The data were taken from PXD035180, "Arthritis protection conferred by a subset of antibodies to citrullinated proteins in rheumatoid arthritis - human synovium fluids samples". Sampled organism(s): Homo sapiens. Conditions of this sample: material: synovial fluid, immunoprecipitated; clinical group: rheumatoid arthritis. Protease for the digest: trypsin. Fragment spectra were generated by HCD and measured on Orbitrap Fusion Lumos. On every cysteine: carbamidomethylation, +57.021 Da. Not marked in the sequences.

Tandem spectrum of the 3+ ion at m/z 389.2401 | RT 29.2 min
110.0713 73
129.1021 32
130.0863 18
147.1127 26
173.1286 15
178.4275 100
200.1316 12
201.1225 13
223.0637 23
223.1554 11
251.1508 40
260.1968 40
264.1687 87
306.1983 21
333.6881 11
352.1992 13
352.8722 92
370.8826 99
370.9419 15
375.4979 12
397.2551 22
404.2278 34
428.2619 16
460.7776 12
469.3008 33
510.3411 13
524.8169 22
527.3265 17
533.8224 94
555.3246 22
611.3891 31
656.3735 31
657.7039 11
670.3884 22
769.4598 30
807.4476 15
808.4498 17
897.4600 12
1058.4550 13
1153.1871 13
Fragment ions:
y1 +K 147.1127
y2 +L 260.1968
y3 +H 397.2551
y4 +L 510.3411
y5 +T 611.3891
y5^2 306.1983
y8^2 +RGL 469.3008
y9^2 +E 533.8224
b5 555.3246
b6 +T 656.3735
b7 +L 769.4598
y1-H2O 129.1021
y1-NH3 130.0863
y9-H2O^2 524.8169
a2 201.1225
a5 527.3265
internal TLH 352.1992
internal RGLT 428.2619
Imm-H 110.0713
Putative IDs:
#1 VERGLTLHLK	high, 99%
Modified residues: none; Chemical formula: C52H92N16O14; Species: Homo sapiens; Precursor neutral mass: 1164.698 Da; Order taken from the database: R3-L5